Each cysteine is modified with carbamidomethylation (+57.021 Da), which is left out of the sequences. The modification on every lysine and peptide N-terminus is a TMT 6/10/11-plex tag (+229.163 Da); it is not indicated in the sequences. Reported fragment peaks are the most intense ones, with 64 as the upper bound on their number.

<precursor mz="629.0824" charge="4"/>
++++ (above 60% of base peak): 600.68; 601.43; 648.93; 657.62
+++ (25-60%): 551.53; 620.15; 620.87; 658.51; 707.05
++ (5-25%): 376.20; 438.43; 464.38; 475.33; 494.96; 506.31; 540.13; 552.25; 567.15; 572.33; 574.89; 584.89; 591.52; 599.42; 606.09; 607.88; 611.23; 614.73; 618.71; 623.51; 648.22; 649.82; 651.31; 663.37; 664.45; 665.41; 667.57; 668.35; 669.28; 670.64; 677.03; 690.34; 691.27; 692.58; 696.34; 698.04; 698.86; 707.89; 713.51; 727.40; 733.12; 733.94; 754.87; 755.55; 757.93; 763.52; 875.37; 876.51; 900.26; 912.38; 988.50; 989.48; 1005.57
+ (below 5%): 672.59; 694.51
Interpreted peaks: {"y1 +K": 376.20, "y4 +GTE": 663.37, "y10^2+": 657.62, "y11^2+ +V": 707.05, "y12^2+ +L": 763.52, "y14^2+ +IL": 876.51, "b6": 875.37, "b7 +L": 988.50, "b8^2+ +L": 551.53, "b9^2+ +V": 600.68, "b12^2+ +GAP": 713.51}
Candidate: DSNTDILLVGAPMYMGTEK (0.90)
PTMs: only the fixed ones
Chemical formula: C104[13C]8H183N23[15N]2O35S2
Monoisotopic mass: 2512.2959 Da
Cleavages seen: 8 of 18
From protein: Integrin alpha-1 (ITGA1, P56199)
Residues: 502-520
Order not shown by the fragments: D1-D5, G10-P12, M13-M15, G16-E18

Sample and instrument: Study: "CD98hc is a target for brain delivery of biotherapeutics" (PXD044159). The biological source of the sample is Homo sapiens. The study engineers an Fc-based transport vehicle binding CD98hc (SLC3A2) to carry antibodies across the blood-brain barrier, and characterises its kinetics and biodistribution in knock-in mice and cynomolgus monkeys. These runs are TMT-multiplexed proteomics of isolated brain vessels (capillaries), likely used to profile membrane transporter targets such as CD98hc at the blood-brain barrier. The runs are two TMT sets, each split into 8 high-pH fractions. Cleavage enzyme: trypsin. The peptide ions were fragmented by CID; the mass spectrometer was Orbitrap Fusion. Fragment masses are of low resolution, good to about 0.5 m/z.